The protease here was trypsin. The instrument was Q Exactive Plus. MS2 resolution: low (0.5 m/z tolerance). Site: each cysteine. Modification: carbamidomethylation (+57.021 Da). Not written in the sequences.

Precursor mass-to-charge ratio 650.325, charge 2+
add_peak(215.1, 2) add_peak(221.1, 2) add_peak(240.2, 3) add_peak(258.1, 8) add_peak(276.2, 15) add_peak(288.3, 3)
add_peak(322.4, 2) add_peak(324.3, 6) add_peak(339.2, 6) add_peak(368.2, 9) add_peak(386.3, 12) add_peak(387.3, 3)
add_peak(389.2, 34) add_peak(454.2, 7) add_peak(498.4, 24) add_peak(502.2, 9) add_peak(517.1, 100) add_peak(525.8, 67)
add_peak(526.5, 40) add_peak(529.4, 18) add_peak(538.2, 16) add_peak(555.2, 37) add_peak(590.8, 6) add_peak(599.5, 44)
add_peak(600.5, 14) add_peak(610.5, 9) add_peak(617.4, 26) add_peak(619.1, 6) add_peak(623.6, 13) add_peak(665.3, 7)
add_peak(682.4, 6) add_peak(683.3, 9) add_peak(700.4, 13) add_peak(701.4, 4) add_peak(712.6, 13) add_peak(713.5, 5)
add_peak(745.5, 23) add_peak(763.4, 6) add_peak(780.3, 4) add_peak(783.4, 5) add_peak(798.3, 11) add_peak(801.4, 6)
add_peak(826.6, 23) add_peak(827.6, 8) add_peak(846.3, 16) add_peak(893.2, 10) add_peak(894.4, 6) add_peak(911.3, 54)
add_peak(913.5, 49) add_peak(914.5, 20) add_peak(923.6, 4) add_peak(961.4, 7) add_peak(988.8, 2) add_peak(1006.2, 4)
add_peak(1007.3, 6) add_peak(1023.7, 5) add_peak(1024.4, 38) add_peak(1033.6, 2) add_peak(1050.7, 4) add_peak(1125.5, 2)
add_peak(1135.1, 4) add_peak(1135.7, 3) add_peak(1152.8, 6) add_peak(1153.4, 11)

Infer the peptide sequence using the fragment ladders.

The neutral mass of the precursor (m/z 650.325, 2+) is 1298.635 Da.

y ladder (C-terminus first), start = water + proton (19.018):
y2 276.2: +257.2 = a mass that would fit A + W, or C(+57.02) + P, or E + K/Q, or R + T
y3 389.2: +113.0 = L/I
y4 502.2: +113.0 = L/I
y5 617.4: +115.2 = D
y6 745.5: +128.1 = K/Q
y7 846.3: +100.8 = T
y8 961.4: +115.1 = D
Gap from the last y ion to MH+: 338.2 = residues left unassigned

b ladder (N-terminus first), start = proton (1.007):
b(n) 339.2: +338.2 = residues left unassigned
b(n) 454.2: +115.0 = D
b(n) 555.2: +101.0 = T
b(n) 683.3: +128.1 = K/Q
b(n) 798.3: +115.0 = D
b(n) 911.3: +113.0 = L/I
b(n) 1024.4: +113.1 = L/I
b(n) 1153.4: +129.0 = E
From the last b ion to the whole peptide (MH+ - H2O): 128.2 = K/Q

The steps fix (338.2 Da)DT(K/Q)DLLE(K/Q), where a mass stands for residues that they leave open. Mass does not tell L from I, so L stands for either.

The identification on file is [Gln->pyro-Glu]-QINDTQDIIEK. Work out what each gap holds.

338.2: [Gln->pyro-Glu]-QIN, 338.159 by calculation
The peptide's calculated mass is 1298.635 Da.

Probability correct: 0.99
Identified fragments: [(911.3, "b8"), (1024.4, "b9"), (555.2, "b5"), (389.2, "y3"), (617.4, "y5"), (745.5, "y6"), (529.4, "y9-H2O²⁺"), (846.3, "y7"), (538.2, "b5-NH3 or y9²⁺"), (276.2, "y2"), (1153.4, "b10"), (798.3, "b7"), (502.2, "y4"), (683.3, "b6"), (258.1, "y2-H2O"), (961.4, "y8"), (454.2, "b4"), (665.3, "b6-H2O"), (1007.3, "b9-NH3"), (339.2, "b3"), (780.3, "b7-H2O"), (1125.5, "a10")]